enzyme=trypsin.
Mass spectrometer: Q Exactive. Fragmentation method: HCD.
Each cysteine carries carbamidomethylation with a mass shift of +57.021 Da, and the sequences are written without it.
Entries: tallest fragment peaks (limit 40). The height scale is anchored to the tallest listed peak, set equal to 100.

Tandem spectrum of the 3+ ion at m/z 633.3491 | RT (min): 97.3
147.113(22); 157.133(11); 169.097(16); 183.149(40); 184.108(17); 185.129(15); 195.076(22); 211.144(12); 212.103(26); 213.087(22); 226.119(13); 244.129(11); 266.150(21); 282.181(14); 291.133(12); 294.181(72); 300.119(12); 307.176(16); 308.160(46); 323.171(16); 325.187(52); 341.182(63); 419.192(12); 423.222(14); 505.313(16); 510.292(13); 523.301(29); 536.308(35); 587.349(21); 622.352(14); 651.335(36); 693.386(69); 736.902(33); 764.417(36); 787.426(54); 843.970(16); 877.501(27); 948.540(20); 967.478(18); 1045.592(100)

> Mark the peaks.
y1 +K at 147.113, y2 +F at 294.181, y3 +E at 423.222, y4 +I at 536.308, y5 +D at 651.335, y6 +L at 764.417, y7 +L at 877.501, y8 +A at 948.540, y9 +P at 1045.592, y9²⁺ at 523.301, y10²⁺ +K at 587.349, y12²⁺ +PD at 693.386, y13²⁺ +S at 736.902, y14²⁺ +T at 787.426, y15²⁺ +I at 843.970, b2 +NP at 212.103, b3 +I at 325.187, b2-NH3 at 195.076, b3-H2O at 307.176, b3-NH3 at 308.160, a2 at 184.108, internal AL-CO at 157.133, internal PA at 169.097, internal PI-CO at 183.149, internal AL at 185.129, internal PI at 211.144, internal PD at 213.087, internal DK at 244.129, internal PAL at 282.181, internal SPD at 300.119, internal PDK at 341.182, internal PALLD at 510.292, internal PDKPAL at 622.352

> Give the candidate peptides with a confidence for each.
- NPITSPDKPALLDIEFK (confidence 99%)

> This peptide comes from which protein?
Argininosuccinate synthase (NEMVEDRAFT_v1g173898, A7SSL8), residues 215 to 231.